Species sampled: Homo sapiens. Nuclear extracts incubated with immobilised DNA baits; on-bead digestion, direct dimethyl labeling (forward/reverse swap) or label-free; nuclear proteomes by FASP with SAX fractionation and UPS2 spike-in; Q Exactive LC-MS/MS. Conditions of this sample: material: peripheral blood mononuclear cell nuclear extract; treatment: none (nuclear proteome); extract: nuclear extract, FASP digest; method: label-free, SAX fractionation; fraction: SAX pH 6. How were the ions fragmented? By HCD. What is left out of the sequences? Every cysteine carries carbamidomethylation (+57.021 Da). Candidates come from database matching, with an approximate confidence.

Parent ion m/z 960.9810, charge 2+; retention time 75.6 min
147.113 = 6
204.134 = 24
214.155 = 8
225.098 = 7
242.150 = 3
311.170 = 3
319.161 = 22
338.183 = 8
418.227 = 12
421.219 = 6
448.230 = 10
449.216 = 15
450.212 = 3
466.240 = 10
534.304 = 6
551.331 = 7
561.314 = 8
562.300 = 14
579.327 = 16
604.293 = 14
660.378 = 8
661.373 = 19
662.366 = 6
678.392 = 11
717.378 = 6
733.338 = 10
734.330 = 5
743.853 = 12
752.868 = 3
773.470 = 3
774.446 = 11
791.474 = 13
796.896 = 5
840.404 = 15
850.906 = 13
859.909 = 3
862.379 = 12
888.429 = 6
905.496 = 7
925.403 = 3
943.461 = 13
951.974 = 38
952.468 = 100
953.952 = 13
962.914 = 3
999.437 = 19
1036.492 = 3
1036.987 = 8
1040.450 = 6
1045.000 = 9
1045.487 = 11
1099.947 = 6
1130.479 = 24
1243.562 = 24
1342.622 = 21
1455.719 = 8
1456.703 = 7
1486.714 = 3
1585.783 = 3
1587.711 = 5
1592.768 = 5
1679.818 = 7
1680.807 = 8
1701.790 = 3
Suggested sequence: QISHLVIMHEEGEVDGK
Est. probability: 99%
Modified residues: none
Chemical formula: C82H133N23O28S
Precursor error: +3.3 ppm
Matched intensity: 82%
Neutral mass: 1919.947 Da
Order not shown by the fragments: Q1-I2, G12-E13
Annotated peaks: 147.113 y1, 204.134 y2, 214.155 a2, 225.098 internal SH, 242.150 b2, 311.170 b3-H2O, 319.161 y3, 338.183 internal ISH, 418.227 y4, 448.230 b4-H2O, 449.216 b4-NH3, 466.240 b4, 551.331 a5, 561.314 b5-H2O, 562.300 b5-NH3, 579.327 b5, 604.293 y6, 660.378 b6-H2O, 661.373 b6-NH3, 678.392 b6, 733.338 y7, 743.853 b13-NH3²⁺, 773.470 b7-H2O, 774.446 b7-NH3, 791.474 b7, 796.896 y14²⁺, 840.404 y15²⁺, 850.906 b15-NH3²⁺, 862.379 y8, 888.429 y16-NH3²⁺, 905.496 b8-NH3, 951.974 precursor-H2O²⁺, 952.468 precursor-NH3²⁺, 999.437 y9, 1130.479 y10, 1243.562 y11, 1342.622 y12, 1455.719 y13, 1486.714 b13-NH3, 1585.783 b14-NH3, 1592.768 y14, 1679.818 y15, 1680.807 y15 M+1